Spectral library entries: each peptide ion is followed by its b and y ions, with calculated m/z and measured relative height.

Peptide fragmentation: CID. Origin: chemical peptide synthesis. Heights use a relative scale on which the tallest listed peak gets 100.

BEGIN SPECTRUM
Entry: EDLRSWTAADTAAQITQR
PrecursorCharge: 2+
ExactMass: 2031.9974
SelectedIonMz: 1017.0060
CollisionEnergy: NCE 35
mz	intensity (%)	annotation
303.178	1	y2+
358.161	1	b3+
404.225	1	y3+
514.262	1	b4+
517.309	1	y4+
573.265	1	b10++
573.299	1	y11++
601.294	1	b5+
623.789	1	b11++
623.823	1	y12++
645.368	1	y5+
659.307	1	b12++
694.826	1	b13++
716.405	1	y6+
760.379	1	y14++
787.373	1	b6+
787.442	1	y7+
815.397	1	b15++
838.429	1	y15++
888.421	24	b7+
888.490	24	y8+
894.971	100	y16++
929.950	1	b17++
952.485	4	y17++
959.458	1	b8+
1003.517	1	y9+
1030.495	1	b9+
1074.554	2	y10+
1145.522	15	b10+
1145.591	15	y11+
1246.570	2	b11+
1246.639	2	y12+
1317.607	1	b12+
1388.644	1	b13+
1432.718	1	y13+
1516.703	1	b14+
1519.750	3	y14+
1629.787	1	b15+
1730.834	1	b16+
1858.893	1	b17+
END SPECTRUM

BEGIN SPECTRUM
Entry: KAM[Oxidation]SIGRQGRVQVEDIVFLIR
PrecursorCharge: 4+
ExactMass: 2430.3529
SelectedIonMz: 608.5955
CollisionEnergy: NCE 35
mz	intensity (%)	annotation
175.119	1	y1+
200.139	1	b2+
201.147	1	y3++
254.143	1	b7+++
274.681	3	y4++
288.203	4	y2+
315.836	1	b9+++
324.216	2	y5++
347.175	1	b3+
380.710	1	b7++
380.758	1	y6++
401.287	11	y3+
434.207	1	b4+
443.579	1	b12+++
496.296	1	y12+++
502.792	1	y8++
515.303	2	y13+++
519.616	8	b14+++
547.291	2	b5+
548.355	44	y4+
551.301	2	b10++
552.327	21	y9++
557.958	38	b15+++
557.990	38	y14+++
616.356	1	y10++
628.676	9	b17+++
629.030	9	y16+++
647.424	20	y5+
665.890	1	y11++
666.725	5	y17+++
677.698	4	b18+++
695.736	14	y18+++
714.399	4	b13++
715.393	3	b19+++
743.941	1	y12++
744.748	33	y19+++
753.088	2	b20+++
760.413	13	b7+
760.508	13	y6+
768.427	100	y20+++
772.451	10	y13++
778.920	2	b14++
836.433	9	b15++
836.481	9	y14++
875.535	6	y7+
888.472	1	b8+
892.975	16	b16++
914.531	1	y15++
942.510	8	b17++
943.042	8	y16++
945.493	1	b9+
999.584	1	y17++
1004.578	1	y8+
1016.044	4	b18++
1072.586	3	b19++
1101.595	1	b10+
1103.646	1	y9+
1116.618	1	y19++
1231.704	1	y10+
1330.773	1	y11+
1543.896	1	y13+
END SPECTRUM

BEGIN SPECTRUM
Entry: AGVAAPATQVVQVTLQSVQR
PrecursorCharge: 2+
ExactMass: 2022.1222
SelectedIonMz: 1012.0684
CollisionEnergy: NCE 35
mz	intensity (%)	annotation
299.171	3	b4+
303.178	2	y2+
370.208	11	b5+
402.246	5	y3+
467.261	2	b6+
489.278	42	y4+
538.298	7	b7+
579.336	1	y10++
617.337	31	y5+
639.346	5	b8+
692.899	1	y12++
730.421	36	y6+
743.423	1	y13++
767.405	14	b9+
827.468	96	y15++
831.468	96	y7+
862.986	28	y16++
866.473	26	b10+
898.505	10	y17++
930.537	40	y8+
948.039	15	y18++
965.541	34	b11+
976.550	3	y19++
1058.595	56	y9+
1093.600	21	b12+
1157.664	61	y10+
1192.668	58	b13+
1256.732	35	y11+
1293.716	19	b14+
1384.791	22	y12+
1406.800	13	b15+
1485.838	18	y13+
1534.859	34	b16+
1556.875	5	y14+
1653.928	100	y15+
1720.959	5	b18+
1724.965	3	y16+
1796.002	1	y17+
1849.018	8	b19+
END SPECTRUM

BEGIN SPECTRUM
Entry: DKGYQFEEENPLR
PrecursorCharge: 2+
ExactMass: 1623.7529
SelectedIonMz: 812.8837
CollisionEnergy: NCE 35
mz	intensity (%)	annotation
244.129	3	b2+
288.203	1	y2+
301.151	2	b3+
370.174	1	b6++
379.196	1	y6++
385.256	18	y3+
434.695	1	b7++
464.214	7	b4+
499.217	34	b8++
499.299	34	y4+
517.251	1	y8++
581.280	1	y9++
592.273	6	b5+
620.759	1	b10++
628.341	31	y5+
662.812	1	y10++
669.286	1	b11++
691.323	1	y11++
739.341	14	b6+
755.370	90	y12++
757.384	44	y6+
868.384	17	b7+
886.427	52	y7+
997.426	10	b8+
1033.495	100	y8+
1126.469	15	b9+
1161.553	51	y9+
1240.512	14	b10+
1324.617	20	y10+
1337.564	1	b11+
1381.638	73	y11+
1450.649	7	b12+
END SPECTRUM

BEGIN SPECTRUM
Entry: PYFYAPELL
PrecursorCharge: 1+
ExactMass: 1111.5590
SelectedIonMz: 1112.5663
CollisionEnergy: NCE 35
mz	intensity (%)	annotation
374.229	1	y3+
408.192	9	b3+
471.281	28	y4+
542.318	12	y5+
571.255	10	b4+
642.292	75	b5+
705.382	7	y6+
739.345	3	b6+
852.450	4	y7+
868.388	20	b7+
981.472	100	b8+
1015.513	1	y8+
END SPECTRUM

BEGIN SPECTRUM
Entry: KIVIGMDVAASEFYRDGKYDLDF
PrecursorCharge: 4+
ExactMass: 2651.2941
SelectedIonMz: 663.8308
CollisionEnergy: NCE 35
mz	intensity (%)	annotation
242.186	1	b2+
256.184	1	b5++
281.113	9	y2+
321.704	1	b6++
341.255	6	b3+
379.217	2	b7++
394.197	1	y3+
428.752	8	b8++
429.206	5	y7++
431.203	1	y10+++
454.339	5	b4+
464.270	8	b9++
480.226	3	y11+++
486.719	2	y8++
499.789	7	b10++
509.224	1	y4+
511.360	3	b5+
523.240	3	y12+++
543.305	4	b11++
552.251	2	y13+++
560.964	6	b15+++
564.770	3	y9++
575.930	3	y14+++
599.609	20	y15+++
607.826	8	b12++
618.314	5	b17+++
632.632	12	y16+++
642.401	13	b6+
646.301	18	y10++
670.974	1	y17+++
672.288	2	y5+
681.360	4	b13++
715.366	6	b19+++
719.836	20	y11++
733.661	3	y19+++
753.709	8	b20+++
757.428	34	b7+
762.892	4	b14++
771.356	6	y20+++
784.357	24	y12++
791.403	58	b21+++
800.383	5	y6+
804.379	1	y21+++
840.943	5	b15++
842.074	7	y22+++
856.496	29	b8+
857.404	15	y7+
863.391	96	y14++
898.910	100	y15++
926.967	3	b17++
927.533	9	b9+
948.444	5	y16++
972.431	4	y8+
998.570	2	b10+
1005.958	5	y17++
1072.546	1	b19++
1085.602	1	b11+
1128.532	1	y9+
1156.531	1	y20++
1186.601	1	b21++
1206.065	1	y21++
1214.645	1	b12+
1244.115	1	b22++
1262.607	1	y22++
1291.595	1	y10+
1438.664	1	y11+
1524.777	1	b14+
END SPECTRUM

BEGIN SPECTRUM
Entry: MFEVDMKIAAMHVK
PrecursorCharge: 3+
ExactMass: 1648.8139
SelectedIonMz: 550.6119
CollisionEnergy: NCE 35
mz	intensity (%)	annotation
246.181	1	y2+
257.644	1	y4++
279.116	11	b2+
293.163	1	y5++
328.681	2	y6++
383.240	1	y3+
385.223	4	y7++
408.159	5	b3+
441.198	4	b7++
449.271	1	y8++
497.740	3	b8++
507.227	6	b4+
514.791	27	y9++
533.259	16	b9++
572.304	7	y10++
585.318	4	y5+
621.839	21	y11++
622.254	21	b5+
634.298	1	b11++
656.355	4	y6+
686.360	100	y12++
752.361	11	b13++
753.295	5	b6+
759.894	65	y13++
769.439	6	y7+
881.390	1	b7+
897.534	1	y8+
994.474	1	b8+
1267.588	1	b11+
END SPECTRUM

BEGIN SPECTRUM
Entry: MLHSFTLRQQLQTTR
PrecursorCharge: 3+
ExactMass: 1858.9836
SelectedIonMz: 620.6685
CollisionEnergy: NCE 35
mz	intensity (%)	annotation
175.119	1	y1+
189.111	1	y3++
235.115	1	b4++
245.132	1	b2+
253.140	1	y4++
276.167	1	y2+
359.173	1	b6++
377.214	1	y3+
382.191	10	b3+
469.223	3	b4+
493.766	2	b8++
505.273	3	y4+
515.791	4	y8++
557.795	1	b9++
572.333	3	y9++
616.291	1	b5+
618.357	1	y5+
622.857	1	y10++
678.366	2	b11++
696.391	18	y11++
717.339	1	b6+
739.907	100	y12++
742.396	2	b12++
746.416	2	y6+
808.437	55	y13++
830.423	1	b7+
843.443	1	b14++
864.979	8	y14++
874.474	2	y7+
986.524	1	b8+
1030.575	1	y8+
1114.583	1	b9+
1143.659	1	y9+
1242.641	1	b10+
1355.725	1	b11+
END SPECTRUM

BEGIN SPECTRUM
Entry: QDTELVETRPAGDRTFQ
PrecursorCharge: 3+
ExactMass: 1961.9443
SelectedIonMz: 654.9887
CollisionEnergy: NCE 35
mz	intensity (%)	annotation
244.093	3	b2+
276.150	1	y4++
294.145	1	y2+
333.664	1	y5++
345.140	2	b3+
362.175	1	y6++
395.193	1	y3+
474.183	2	b4+
536.767	11	b9++
551.294	10	y4+
585.293	1	b10++
587.267	3	b5+
620.812	1	b11++
639.315	63	y11++
649.323	1	b12++
666.321	1	y5+
686.336	3	b6+
688.849	78	y12++
706.836	1	b13++
723.342	4	y6+
745.392	54	y13++
784.887	1	b14++
794.379	2	y7+
809.913	18	y14++
815.378	3	b7+
835.411	1	b15++
860.437	100	y15++
891.432	41	y8+
908.945	2	b16++
916.426	1	b8+
917.950	10	y16++
1047.533	1	y9+
1072.527	1	b9+
1148.581	1	y10+
1169.580	1	b10+
1277.623	1	y11+
1376.692	1	y12+
END SPECTRUM

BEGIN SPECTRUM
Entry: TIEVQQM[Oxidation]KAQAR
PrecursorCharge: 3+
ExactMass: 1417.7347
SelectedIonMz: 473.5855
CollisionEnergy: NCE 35
mz	intensity (%)	annotation
175.119	1	y1+
187.611	11	y3++
215.139	6	b2+
223.130	1	y4++
246.156	1	y2+
287.177	1	y5++
344.182	1	b3+
360.695	1	y6++
374.215	1	y3+
443.250	1	b4+
445.252	1	y4+
487.752	1	b8++
523.271	1	b9++
538.287	5	y9++
571.309	1	b5+
573.347	1	y5+
602.809	100	y10++
622.819	1	b11++
659.351	1	y11++
699.367	1	b6+
720.382	1	y6+
846.403	1	b7+
848.441	1	y7+
974.498	1	b8+
976.499	1	y8+
1045.535	1	b9+
END SPECTRUM

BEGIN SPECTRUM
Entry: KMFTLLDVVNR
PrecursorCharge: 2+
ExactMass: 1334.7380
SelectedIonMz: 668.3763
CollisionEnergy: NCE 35
mz	intensity (%)	annotation
260.143	7	b2+
289.162	7	y2+
311.175	3	b5++
358.208	1	y6++
388.230	15	y3+
407.211	12	b3+
425.231	1	b7++
465.274	2	y8++
487.299	81	y4+
508.259	8	b4+
524.299	2	b9++
581.320	1	b10++
602.326	67	y5+
604.329	16	y10++
621.343	31	b5+
715.410	97	y6+
734.427	22	b6+
828.494	53	y7+
849.454	38	b7+
929.541	65	y8+
948.522	8	b8+
1047.591	6	b9+
1076.610	100	y9+
1161.634	4	b10+
1207.650	65	y10+
END SPECTRUM

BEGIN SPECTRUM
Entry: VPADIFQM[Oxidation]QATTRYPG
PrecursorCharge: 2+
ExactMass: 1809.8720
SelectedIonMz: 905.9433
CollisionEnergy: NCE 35
mz	intensity (%)	annotation
268.166	1	b3+
336.155	3	y3+
383.193	2	b4+
447.227	1	y8++
492.257	7	y4+
496.277	3	b5+
520.745	1	y9++
593.304	8	y5+
643.345	2	b6+
658.309	1	y11++
694.352	10	y6+
714.851	1	y12++
738.369	29	b13++
765.389	6	y7+
771.404	5	b7+
772.364	1	y13++
819.901	100	b14++
856.409	5	y15++
868.427	7	b15++
893.448	2	y8+
918.439	1	b8+
1040.483	5	y9+
1046.498	2	b9+
1117.535	6	b10+
1168.542	6	y10+
1218.582	2	b11+
1315.610	8	y11+
1319.630	2	b12+
1428.694	2	y12+
1475.731	7	b13+
1543.721	1	y13+
1614.758	1	y14+
1638.794	8	b14+
1711.811	1	y15+
END SPECTRUM

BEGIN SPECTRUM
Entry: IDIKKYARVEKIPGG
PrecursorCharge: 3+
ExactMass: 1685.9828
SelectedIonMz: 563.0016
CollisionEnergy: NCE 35
mz	intensity (%)	annotation
229.118	4	b2+
230.114	36	y3+
299.700	1	b5++
300.671	1	y6++
342.202	1	b3+
343.198	3	y4+
350.205	1	y7++
428.256	1	y8++
463.775	3	y9++
470.297	3	b4+
471.293	2	y5+
494.801	6	b8++
544.335	4	b9++
545.306	18	y10++
598.392	2	b5+
600.335	2	y6+
608.856	2	b10++
609.354	47	y11++
672.904	45	b11++
673.401	45	y12++
699.404	2	y7+
729.446	100	b12++
729.943	100	y13++
761.456	1	b6+
777.972	1	b13++
787.457	7	y14++
806.483	1	b14++
832.493	1	b7+
855.505	1	y8+
926.542	1	y9+
988.594	11	b8+
1087.662	1	b9+
1089.605	1	y10+
1216.705	1	b10+
1217.700	1	y11+
1344.800	1	b11+
1345.795	1	y12+
END SPECTRUM

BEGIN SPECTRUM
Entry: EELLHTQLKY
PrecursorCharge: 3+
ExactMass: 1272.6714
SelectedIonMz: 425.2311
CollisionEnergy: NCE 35
mz	intensity (%)	annotation
182.081	4	y1+
212.134	1	y3++
259.092	1	b2+
276.163	1	y4++
310.176	2	y2+
311.663	1	b5++
362.187	1	b6++
372.177	1	b3+
395.216	94	y6++
423.260	1	y3+
426.217	1	b7++
451.758	100	y7++
482.759	1	b8++
485.261	1	b4+
508.300	58	y8++
546.806	1	b9++
551.319	2	y4+
572.822	1	y9++
622.320	1	b5+
652.366	1	y5+
723.367	1	b6+
789.425	1	y6+
851.426	1	b7+
902.509	1	y7+
964.510	1	b8+
END SPECTRUM